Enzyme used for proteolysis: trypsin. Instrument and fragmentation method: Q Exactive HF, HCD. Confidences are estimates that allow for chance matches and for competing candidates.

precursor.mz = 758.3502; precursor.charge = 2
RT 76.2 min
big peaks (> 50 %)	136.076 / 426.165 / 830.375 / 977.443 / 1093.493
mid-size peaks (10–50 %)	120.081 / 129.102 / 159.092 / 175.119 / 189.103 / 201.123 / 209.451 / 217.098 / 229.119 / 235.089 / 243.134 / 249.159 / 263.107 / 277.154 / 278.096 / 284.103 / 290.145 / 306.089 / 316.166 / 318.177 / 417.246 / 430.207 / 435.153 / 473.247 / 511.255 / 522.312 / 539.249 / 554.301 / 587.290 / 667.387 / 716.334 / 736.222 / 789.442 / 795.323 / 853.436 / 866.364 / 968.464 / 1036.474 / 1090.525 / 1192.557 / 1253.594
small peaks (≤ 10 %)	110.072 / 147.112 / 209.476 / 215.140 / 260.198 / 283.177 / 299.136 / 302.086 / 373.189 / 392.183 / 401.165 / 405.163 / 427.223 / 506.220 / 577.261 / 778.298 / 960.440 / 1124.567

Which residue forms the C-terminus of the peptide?
Arginine, i.e. R.

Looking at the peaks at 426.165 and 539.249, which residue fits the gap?
The match is leucine or isoleucine (L/I): gap 113.084, residue mass 113.084.

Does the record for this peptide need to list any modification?
No modification to report.

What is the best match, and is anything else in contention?
FDYLFNENPNSR
Estimated confidence: very strong, 99%
Alternative assignments: none in contention

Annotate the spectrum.
977.443 -> y8, 136.076 -> immonium Y, 830.375 -> y7, 426.165 -> b3, 120.081 -> immonium F, 473.247 -> y4, 587.290 -> y5, 1090.525 -> y9, 175.119 -> y1, 716.334 -> y6, 539.249 -> b4, 1253.594 -> y10, 511.255 -> a4, 299.136 -> internal PNS, 392.183 -> internal DYL